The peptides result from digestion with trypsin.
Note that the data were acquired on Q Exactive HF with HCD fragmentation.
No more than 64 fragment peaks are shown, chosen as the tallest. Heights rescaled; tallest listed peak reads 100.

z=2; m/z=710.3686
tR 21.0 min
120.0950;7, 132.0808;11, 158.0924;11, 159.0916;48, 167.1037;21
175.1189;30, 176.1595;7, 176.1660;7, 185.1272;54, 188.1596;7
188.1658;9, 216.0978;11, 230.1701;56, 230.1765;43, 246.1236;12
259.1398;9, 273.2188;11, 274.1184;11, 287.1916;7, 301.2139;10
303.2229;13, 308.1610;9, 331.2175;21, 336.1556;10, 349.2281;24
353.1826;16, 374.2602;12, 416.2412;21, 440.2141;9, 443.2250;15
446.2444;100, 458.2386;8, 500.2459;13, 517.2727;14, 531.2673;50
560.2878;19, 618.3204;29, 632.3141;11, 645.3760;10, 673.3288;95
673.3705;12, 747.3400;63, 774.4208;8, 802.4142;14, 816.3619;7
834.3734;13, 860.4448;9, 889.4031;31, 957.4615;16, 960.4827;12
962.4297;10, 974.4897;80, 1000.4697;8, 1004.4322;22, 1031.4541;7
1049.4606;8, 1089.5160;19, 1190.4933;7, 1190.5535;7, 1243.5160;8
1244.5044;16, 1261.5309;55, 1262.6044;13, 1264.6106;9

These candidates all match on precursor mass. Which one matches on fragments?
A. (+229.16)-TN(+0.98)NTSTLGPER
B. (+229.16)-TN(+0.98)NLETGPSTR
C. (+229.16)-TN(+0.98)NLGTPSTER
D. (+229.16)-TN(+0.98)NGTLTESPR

Best fit: B

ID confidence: almost certain, 99%
Identified fragments: 158.09 = y1-NH3, 175.12 = y1, 230.17 = intact tag, 259.14 = y5^2, 303.22 = a1, 331.22 = b1, 443.23 = y4-NH3, 446.24 = b2, 500.25 = y5-NH3, 517.27 = y5, 560.29 = b3, 618.32 = y6, 645.38 = a4, 673.37 = b4, 774.42 = a5, 802.41 = b5, 860.44 = y8, 957.46 = y9-NH3, 960.48 = b7, 974.49 = y9, 1089.52 = y10